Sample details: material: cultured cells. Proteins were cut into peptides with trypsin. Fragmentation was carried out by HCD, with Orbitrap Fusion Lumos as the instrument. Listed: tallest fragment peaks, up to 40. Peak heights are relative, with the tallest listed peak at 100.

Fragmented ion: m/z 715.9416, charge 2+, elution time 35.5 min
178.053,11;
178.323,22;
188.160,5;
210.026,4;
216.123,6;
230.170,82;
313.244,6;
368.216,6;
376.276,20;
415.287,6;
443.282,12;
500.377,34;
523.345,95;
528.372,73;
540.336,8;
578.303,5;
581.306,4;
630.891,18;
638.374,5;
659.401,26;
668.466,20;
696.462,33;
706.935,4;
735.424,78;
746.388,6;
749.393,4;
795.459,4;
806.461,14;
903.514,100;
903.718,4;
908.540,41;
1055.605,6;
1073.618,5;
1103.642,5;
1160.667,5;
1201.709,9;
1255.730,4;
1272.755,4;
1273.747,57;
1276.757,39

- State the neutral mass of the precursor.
  Taking the proton mass 1.00728 off the m/z and then multiplying by 2 gives 1429.869 Da.

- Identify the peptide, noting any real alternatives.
  IGK[TMT6plex]PAPDFK[TMT6plex] 99%

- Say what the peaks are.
  cleaved tag 230.170, y4²⁺ 368.216, y1 376.276, internal GK[TMT6plex] 415.287, a3 500.377, y2 523.345, b3 528.372, y7²⁺ 630.891, y3 638.374, y8²⁺ 659.401, a5 668.466, b5 696.462, prec-H2O²⁺ 706.935, y4 735.424, y5 806.461, y6 903.514, b7 908.540, b8 1055.605

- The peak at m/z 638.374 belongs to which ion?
  Ion y3 is the peak at m/z 638.374: the last 3 residues (DFK), charge 1+.

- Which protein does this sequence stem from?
  Peroxiredoxin-2 (PRDX2, P32119), residues 8 to 16.

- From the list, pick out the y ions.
  y1, y2, y3, y4, y5, y6, y7 and y8.

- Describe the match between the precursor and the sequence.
  Theoretical m/z 715.9422; mass error -0.9 ppm.